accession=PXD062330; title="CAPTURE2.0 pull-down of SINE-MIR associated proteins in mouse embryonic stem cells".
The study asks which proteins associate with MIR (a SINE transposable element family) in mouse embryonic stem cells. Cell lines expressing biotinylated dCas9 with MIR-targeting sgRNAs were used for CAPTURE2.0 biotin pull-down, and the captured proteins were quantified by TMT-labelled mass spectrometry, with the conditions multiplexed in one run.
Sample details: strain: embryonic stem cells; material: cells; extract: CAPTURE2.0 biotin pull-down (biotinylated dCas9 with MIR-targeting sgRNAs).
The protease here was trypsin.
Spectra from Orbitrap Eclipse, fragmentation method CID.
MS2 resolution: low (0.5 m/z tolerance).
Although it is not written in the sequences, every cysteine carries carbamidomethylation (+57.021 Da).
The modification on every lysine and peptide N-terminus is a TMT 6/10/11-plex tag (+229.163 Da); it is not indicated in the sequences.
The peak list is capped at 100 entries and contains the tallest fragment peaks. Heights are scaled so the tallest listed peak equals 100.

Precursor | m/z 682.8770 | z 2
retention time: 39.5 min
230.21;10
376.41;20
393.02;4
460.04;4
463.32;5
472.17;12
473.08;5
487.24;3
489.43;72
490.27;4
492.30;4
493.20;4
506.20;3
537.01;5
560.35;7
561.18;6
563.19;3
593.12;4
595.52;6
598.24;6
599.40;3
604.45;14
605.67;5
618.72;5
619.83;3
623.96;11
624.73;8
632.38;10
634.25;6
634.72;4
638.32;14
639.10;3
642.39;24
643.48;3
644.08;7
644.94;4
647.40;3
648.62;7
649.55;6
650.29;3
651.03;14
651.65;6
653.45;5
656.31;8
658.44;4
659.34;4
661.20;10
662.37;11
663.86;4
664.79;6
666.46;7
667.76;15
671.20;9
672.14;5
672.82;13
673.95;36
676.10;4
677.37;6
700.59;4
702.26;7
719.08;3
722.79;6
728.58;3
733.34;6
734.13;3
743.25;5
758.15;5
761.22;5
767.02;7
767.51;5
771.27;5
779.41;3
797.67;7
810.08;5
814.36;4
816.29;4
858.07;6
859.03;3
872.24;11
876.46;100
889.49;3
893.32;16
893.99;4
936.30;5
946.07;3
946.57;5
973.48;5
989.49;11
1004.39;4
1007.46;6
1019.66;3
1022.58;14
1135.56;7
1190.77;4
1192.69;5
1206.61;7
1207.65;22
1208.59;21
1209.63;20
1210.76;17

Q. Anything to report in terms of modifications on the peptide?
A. Nope.

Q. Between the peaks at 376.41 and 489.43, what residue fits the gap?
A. The gap equals 113.02 and corresponds to leucine or isoleucine (L/I), which has a residue mass of 113.08.

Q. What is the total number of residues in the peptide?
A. Residues: 7.

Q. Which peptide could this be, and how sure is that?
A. LECEDIK - 99%

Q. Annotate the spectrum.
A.
376.41: y1
489.43: y2
490.27: y2 M+1
604.45: y3
632.38: b3
673.95: parent-H2O²⁺
876.46: b5
989.49: b6
1022.58: y6